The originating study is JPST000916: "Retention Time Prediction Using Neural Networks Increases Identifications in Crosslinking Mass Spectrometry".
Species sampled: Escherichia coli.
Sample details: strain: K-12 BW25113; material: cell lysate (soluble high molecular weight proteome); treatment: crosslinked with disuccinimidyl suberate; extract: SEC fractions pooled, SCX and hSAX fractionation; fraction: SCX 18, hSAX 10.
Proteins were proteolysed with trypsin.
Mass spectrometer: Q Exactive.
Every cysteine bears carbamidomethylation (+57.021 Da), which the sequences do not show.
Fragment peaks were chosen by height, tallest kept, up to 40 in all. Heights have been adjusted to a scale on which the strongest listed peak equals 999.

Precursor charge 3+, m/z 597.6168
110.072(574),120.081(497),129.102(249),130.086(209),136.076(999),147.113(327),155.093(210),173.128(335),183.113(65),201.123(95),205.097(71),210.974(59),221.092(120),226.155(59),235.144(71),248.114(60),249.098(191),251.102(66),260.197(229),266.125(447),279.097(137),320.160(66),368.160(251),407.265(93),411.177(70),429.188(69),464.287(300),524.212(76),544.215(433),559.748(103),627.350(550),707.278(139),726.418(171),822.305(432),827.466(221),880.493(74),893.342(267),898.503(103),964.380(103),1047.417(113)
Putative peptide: HQYDYDAATVYGFLK
Match confidence: confident
Competing matches: none
Precursor error: -1.4 ppm
Matched intensity: 94%
Protein: Xylose isomerase (xylA, Q7A9X4)
Organism: Escherichia coli
Measured neutral mass: 1789.829 Da
Order not fixed by the main ion series: H1-Q2
Peak assignments:
* 110.072 = imm. H
* 120.081 = imm. F
* 129.102 = y1-H2O
* 130.086 = y1-NH3
* 136.076 = imm. Y
* 147.113 = y1
* 173.128 = TV-CO internal
* 183.113 = TV-H2O internal
* 201.123 = TV internal
* 205.097 = GF internal
* 221.092 = YG internal
* 248.114 = b2-H2O
* 249.098 = b2-NH3
* 251.102 = YD-CO internal
* 260.197 = y2
* 266.125 = b2
* 279.097 = YD internal
* 320.160 = VYG internal
* 368.160 = YGF internal
* 407.265 = y3
* 411.177 = b3-H2O
* 429.188 = b3
* 464.287 = y4
* 524.212 = b9-H2O²⁺
* 544.215 = b4
* 627.350 = y5
* 707.278 = b5
* 726.418 = y6
* 822.305 = b6
* 827.466 = y7
* 880.493 = y8-H2O
* 893.342 = b7
* 898.503 = y8
* 964.380 = b8
* 1047.417 = b9-H2O